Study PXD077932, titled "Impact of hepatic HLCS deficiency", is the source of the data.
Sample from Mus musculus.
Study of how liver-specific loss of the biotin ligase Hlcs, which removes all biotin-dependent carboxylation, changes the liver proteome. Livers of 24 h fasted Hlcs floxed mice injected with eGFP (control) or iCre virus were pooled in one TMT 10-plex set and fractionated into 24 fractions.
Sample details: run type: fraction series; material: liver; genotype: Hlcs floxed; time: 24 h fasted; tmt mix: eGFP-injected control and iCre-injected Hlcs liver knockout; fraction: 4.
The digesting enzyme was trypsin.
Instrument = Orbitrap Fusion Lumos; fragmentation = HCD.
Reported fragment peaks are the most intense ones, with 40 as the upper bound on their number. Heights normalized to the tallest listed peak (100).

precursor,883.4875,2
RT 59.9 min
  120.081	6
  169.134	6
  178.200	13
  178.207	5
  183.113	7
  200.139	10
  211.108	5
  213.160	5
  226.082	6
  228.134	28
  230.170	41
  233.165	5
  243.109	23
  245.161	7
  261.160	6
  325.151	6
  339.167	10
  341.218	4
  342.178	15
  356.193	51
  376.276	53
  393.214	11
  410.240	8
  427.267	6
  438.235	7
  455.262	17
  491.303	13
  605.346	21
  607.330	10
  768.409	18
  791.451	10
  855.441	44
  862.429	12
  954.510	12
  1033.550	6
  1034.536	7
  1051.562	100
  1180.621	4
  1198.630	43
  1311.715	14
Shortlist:
1. LNQVIFPVSYNDK[TMT6plex] (prob. 99%)
Mods: a TMT 6/10/11-plex tag on K13
Elemental formula: C79[13C]4H129N18[15N]O23
Precursor error: -0.5 ppm
Share of listed intensity explained: 85%
Bonds covered: 11 of 12
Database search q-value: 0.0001
Residues the ladder does not order: L1-N2
Peak annotations: {"y1": 376.276, "y2": 491.303, "y3": 605.346, "y4": 768.409, "y5": 855.441, "y6": 954.510, "y7": 1051.562, "y8": 1198.630, "y9": 1311.715, "b2": 228.134, "b3": 356.193, "b4": 455.262, "y7-H2O": 1033.550, "y7-NH3": 1034.536, "y8-H2O": 1180.621, "b2-NH3": 211.108, "b3-NH3": 339.167, "b4-NH3": 438.235, "a2": 200.139, "a4": 427.267, "internal VI": 213.160, "internal IF-CO": 233.165, "internal NQ": 243.109, "internal IF": 261.160, "internal QVI": 341.218, "internal NQV": 342.178, "imm F": 120.081, "intact tag": 230.170}